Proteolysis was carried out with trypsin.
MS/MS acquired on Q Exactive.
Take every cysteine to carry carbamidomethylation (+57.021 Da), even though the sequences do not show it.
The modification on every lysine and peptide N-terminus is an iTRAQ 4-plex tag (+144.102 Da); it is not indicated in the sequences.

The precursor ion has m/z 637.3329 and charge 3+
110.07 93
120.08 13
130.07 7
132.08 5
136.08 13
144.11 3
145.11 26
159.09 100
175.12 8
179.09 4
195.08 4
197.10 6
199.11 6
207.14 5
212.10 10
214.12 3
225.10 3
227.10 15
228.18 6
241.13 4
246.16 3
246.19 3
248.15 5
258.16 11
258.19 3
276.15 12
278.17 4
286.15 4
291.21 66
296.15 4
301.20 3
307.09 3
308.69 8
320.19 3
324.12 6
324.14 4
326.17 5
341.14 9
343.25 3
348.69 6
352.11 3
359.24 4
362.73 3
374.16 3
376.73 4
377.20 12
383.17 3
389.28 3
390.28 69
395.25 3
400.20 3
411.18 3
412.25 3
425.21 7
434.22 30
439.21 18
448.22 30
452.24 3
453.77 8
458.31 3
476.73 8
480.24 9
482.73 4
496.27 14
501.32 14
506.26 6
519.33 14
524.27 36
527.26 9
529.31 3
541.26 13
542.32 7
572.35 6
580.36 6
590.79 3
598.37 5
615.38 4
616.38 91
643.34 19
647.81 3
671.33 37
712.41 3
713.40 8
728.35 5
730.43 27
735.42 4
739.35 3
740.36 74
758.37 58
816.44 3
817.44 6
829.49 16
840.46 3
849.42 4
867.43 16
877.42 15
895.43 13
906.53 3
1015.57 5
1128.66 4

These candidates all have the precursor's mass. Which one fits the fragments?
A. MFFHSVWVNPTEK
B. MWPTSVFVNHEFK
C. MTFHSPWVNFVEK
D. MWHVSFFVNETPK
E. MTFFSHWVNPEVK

E, i.e. MTFFSHWVNPEVK.

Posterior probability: 99%
Interpreted peaks:
291.21: y1+ +K
390.28: y2+ +V
519.33: y3+ +E
616.38: y4+ +P
308.69: y4++
730.43: y5+ +N
829.49: y6+ +V
1015.57: y7+ +W
276.15: b1+ +M
377.20: b2+ +T
524.27: b3+ +F
671.33: b4+ +F
758.37: b5+ +S
895.43: b6+ +H
448.22: b6++
541.26: b7++ +W
590.79: b8++ +V
647.81: b9++ +N
501.32: y3-H2O+
598.37: y4-H2O+
712.41: y5-H2O+
713.40: y5-NH3+
506.26: b3-H2O+
740.36: b5-H2O+
877.42: b6-H2O+
439.21: b6-H2O++
248.15: a1+
496.27: a3+
643.34: a4+
867.43: a6+
197.10: int(SH-CO)
199.11: int(PE-CO)
212.10: int(NP)
214.12: int(VN)
225.10: int(SH)
227.10: int(PE)
258.16: int(WV-CO)
286.15: int(WV)
296.15: int(HW-CO)
324.14: int(HW)
326.17: int(PEV)
341.14: int(NPE)
400.20: int(WVN)
411.18: int(SHW)
110.07: immonium H
120.08: immonium F
159.09: immonium W
145.11: intact tag